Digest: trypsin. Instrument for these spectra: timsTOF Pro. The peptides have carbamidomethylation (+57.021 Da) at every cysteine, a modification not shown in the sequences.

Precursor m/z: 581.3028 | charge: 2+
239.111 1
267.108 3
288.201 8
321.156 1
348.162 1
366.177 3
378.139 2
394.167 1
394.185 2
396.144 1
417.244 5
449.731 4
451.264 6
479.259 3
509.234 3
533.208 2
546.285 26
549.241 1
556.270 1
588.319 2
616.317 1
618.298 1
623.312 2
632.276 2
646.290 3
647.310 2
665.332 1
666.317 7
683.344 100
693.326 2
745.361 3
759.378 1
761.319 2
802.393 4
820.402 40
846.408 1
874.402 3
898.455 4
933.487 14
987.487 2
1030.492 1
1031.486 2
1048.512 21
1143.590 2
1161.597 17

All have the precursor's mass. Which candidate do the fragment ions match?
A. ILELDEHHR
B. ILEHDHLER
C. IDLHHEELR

C fits best. The b and y ions that match come to 2 for A, 4 for B and 12 for C.

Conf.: 99%
Ions assigned:
int. HE-CO 239.111
int. HE 267.108
y_2 288.201
int. DLH 366.177
y_3 417.244
a_4 451.264
b_4 479.259
int. HEEL 509.234
int. HHEE 533.208
y_4 546.285
a_5 588.319
b_5 616.317
y_5-H2O 665.332
y_5-NH3 666.317
y_5 683.344
b_6 745.361
y_6-H2O 802.393
y_6 820.402
a_7 846.408
b_7 874.402
y_7 933.487
b_8 987.487
y_8-NH3 1031.486
y_8 1048.512
precursor 1161.597